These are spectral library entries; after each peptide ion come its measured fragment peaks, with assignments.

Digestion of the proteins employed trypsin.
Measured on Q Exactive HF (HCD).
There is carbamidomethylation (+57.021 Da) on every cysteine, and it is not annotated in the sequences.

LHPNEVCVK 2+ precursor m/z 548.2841
84.04: 0.032 = imm. E-H2O
84.08: 0.062 = imm. K-NH3
86.10: 0.040 = imm. L/I
93.93: 0.038
93.94: 0.018
102.06: 0.048 = imm. E
110.07: 0.109 = imm. H
129.10: 0.123 = y1-H2O
130.09: 0.064 = y1-NH3
141.10: 0.049
147.11: 0.090 = y1
166.06: 0.313
169.10: 0.089
178.13: 0.052
212.10: 0.023 = int. PN
223.16: 0.207 = a2
234.12: 0.249
251.15: 0.743 = b2
251.18: 0.026
275.21: 0.035
277.67: 0.063
298.14: 0.053
303.89: 0.018
326.20: 0.027
341.15: 0.060 = int. PNE
384.23: 0.129
385.17: 0.018
406.21: 0.089 = y3
423.21: 0.049 = y7++
440.21: 0.047 = int. PNEV
455.31: 0.066
482.74: 0.047 = y8-H2O++
483.30: 0.316
488.32: 0.044
491.74: 0.091 = y8++
505.28: 0.044 = y4
511.76: 0.039
526.22: 0.020
526.34: 0.106
535.78: 0.019
539.28: 0.034 = parent-H2O++
539.77: 0.021 = parent-NH3++
544.78: 0.099
554.34: 0.492
600.24: 0.061 = int. PNEVC
603.35: 0.038
608.30: 0.021
634.32: 0.022 = y5
671.31: 0.018
694.43: 0.040
699.31: 0.059 = int. PNEVCV
704.39: 0.052
722.43: 0.108
748.36: 0.048 = y6
791.42: 0.140
814.35: 0.035
845.42: 1.000 = y7
851.47: 0.053
902.45: 0.025
920.46: 0.099
991.51: 0.076
992.49: 0.041
1088.56: 0.113
1089.55: 0.054
Certainty: 99%

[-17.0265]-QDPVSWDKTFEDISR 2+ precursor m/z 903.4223
153.08: 0.325
167.98: 0.352
189.65: 0.382
324.12: 0.558 = b3
375.23: 0.657 = y3
395.19: 0.402
486.99: 0.346
492.21: 0.456 = b5-H2O
514.81: 0.360
537.50: 0.378
692.33: 0.503 = y11++
790.39: 1.000 = y13++
867.43: 0.783 = y7
940.13: 0.441
995.50: 0.435
1110.54: 0.720 = y9
1229.55: 0.408
1296.60: 0.744
Certainty: 99%

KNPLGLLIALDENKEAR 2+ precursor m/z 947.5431
136.08: 0.140
150.45: 0.127
163.61: 0.104
183.15: 0.139
188.06: 0.212
229.12: 0.115 = int. LD
303.86: 0.123
342.57: 0.122
436.26: 0.161 = b4-NH3
437.41: 0.126
677.86: 0.134
736.47: 0.218 = b7
746.38: 0.192 = y6
784.24: 0.132
826.47: 1.000 = y15++
841.80: 0.160
849.55: 0.218 = b8
861.41: 0.184 = y7
883.49: 0.235 = y16++
974.49: 0.403 = y8
1045.52: 0.803
1158.62: 0.713 = y10
1159.59: 0.204
1271.69: 0.596 = y11
1384.79: 0.259 = y12
1441.80: 0.541 = y13
1651.94: 0.476 = y15
1652.91: 0.150
Certainty: 99%

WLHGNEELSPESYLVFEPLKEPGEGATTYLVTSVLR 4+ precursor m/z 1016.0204
288.20: 0.087 = y2
296.12: 0.081 = int. SPE-H2O
314.13: 0.098 = int. SPE
339.24: 0.096 = int. PLK
387.27: 0.111 = y3
468.28: 0.121 = int. EPLK
474.30: 0.326 = y4
575.35: 0.639 = y5
674.42: 1.000 = y6
681.30: 0.080 = b12-H2O++
690.32: 0.068 = b12++
744.39: 0.099
751.39: 0.090
762.84: 0.157 = b13-H2O++
771.84: 0.164 = b13++
782.42: 0.101 = y15++
782.91: 0.068
787.50: 0.880 = y7
808.42: 0.073
819.38: 0.085 = b14-H2O++
819.88: 0.099 = b14-NH3++
828.39: 0.289 = b14++
866.37: 0.095 = b7
869.41: 0.083 = b15-NH3++
877.92: 0.198 = b15++
879.45: 0.161
937.46: 0.069
950.56: 0.687 = y8
951.59: 0.284
962.50: 0.085
979.46: 0.191 = b8
980.48: 0.144
1007.05: 0.085 = y19-H2O++
1007.52: 0.167
1031.83: 0.087
1045.53: 0.069
1048.48: 0.138 = b9-H2O
1051.61: 0.454 = y9
1063.54: 0.090
1066.49: 0.375 = b9
1071.56: 0.068
1080.58: 0.093 = y20++
1152.66: 0.380 = y10
1154.11: 0.257 = y21++
1155.59: 0.135
1185.60: 0.069
1203.65: 0.147 = y22++
1249.62: 0.339 = b21++
1280.72: 0.157 = y12
1391.18: 0.088 = b24++
1391.68: 0.200 = b24++ isotope
1392.16: 0.114
1455.19: 0.087 = b26++
1455.68: 0.253 = b26++ isotope
1542.68: 0.117 = b13
1547.23: 0.078 = b28-H2O++
1547.73: 0.215 = b28-NH3++
1563.84: 0.294 = y15
1655.77: 0.149 = b14
1692.87: 0.088 = y16
1754.83: 0.171 = b15
1901.92: 0.069 = b16
1902.89: 0.068
2030.95: 0.144 = b17
Certainty: 99%

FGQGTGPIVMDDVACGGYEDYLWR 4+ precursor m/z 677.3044
189.52: 0.126
269.79: 0.116
275.08: 0.168 = int. CGG
293.11: 0.151 = int. YE
361.20: 0.628 = y2
362.10: 0.296 = int. MDD
461.17: 0.185 = int. VMDD
474.28: 0.439 = y3
530.23: 0.188 = b6-H2O
548.24: 0.290 = b6
637.35: 0.648 = y4
675.35: 0.169
740.37: 0.332 = b8-H2O
747.05: 0.186
752.37: 1.000 = y5
758.38: 0.476 = b8
759.39: 0.168
839.43: 0.448 = b9-H2O
853.40: 0.159
857.44: 0.344 = b9
861.40: 0.191
863.39: 0.178 = y6-H2O
881.40: 0.781 = y6
1044.46: 0.335 = y7
1057.57: 0.202
1094.42: 0.180
1101.48: 0.387 = y8
1158.52: 0.985 = y9
1159.51: 0.519
1160.53: 0.148
1218.52: 0.230 = b12
1219.55: 0.244
1318.53: 0.559 = y10
1320.57: 0.160
1389.59: 0.348 = y11
1390.57: 0.296
2129.54: 0.136
2415.75: 0.172
2667.60: 0.171
Certainty: 99%